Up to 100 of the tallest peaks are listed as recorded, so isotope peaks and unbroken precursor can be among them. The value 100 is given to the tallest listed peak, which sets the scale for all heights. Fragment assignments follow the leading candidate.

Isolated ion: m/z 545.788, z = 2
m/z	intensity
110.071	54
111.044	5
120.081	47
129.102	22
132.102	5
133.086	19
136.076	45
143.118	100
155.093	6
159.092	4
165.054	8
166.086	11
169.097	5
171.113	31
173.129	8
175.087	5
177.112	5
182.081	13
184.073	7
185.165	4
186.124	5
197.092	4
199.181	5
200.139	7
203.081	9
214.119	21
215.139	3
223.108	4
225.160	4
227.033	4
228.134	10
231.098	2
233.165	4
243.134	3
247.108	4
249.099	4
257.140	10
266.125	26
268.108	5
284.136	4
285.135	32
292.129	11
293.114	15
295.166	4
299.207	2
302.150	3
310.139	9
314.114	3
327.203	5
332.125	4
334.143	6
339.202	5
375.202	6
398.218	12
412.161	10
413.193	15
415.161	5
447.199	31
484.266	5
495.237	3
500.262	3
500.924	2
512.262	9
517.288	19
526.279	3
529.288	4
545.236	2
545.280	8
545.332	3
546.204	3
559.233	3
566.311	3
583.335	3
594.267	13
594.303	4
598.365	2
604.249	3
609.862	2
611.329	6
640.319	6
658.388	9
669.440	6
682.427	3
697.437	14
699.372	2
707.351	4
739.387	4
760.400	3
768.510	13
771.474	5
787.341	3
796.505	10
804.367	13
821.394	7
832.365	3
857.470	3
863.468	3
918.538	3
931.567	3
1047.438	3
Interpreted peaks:
ion	m/z
y_1 +Y	182.08
y_2 +Q	310.14
y_3 +H	447.20
y_4 +F	594.27
y_5 +I	707.35
y_6 +N	821.39
b_2 +GI	171.11
y_2-H2O	292.13
y_2-NH3	293.11
y_6-NH3	804.37
a_2	143.12
internal VN-CO	186.12
internal NI-CO	200.14
internal VN	214.12
internal NI	228.13
internal FH-CO	257.14
internal HQ	266.13
internal FH	285.14
internal IVN	327.20
internal NIF	375.20
internal IFH	398.22
internal FHQ	413.19
internal NIFH	512.26
internal IFHQ	526.28
imm H	110.07
imm F	120.08
imm Y	136.08
Possible peptides:
1. GIVNIFHQY: 0.99
Mods: none | Cleavages seen: 7 of 8 | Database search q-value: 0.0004 | Protein's organism: Homo sapiens | Order not fixed by the main ion series: G1-I2

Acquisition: Source species: Homo sapiens. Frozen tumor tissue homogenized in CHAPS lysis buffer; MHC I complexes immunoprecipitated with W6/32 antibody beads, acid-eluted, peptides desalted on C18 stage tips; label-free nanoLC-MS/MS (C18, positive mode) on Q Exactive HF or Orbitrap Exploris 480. Sample details: material: lung tumor tissue; clinical group: non-small cell lung carcinoma; extract: MHC class I immunoprecipitation (W6/32), eluted peptides. Enzyme: none (no digestion step).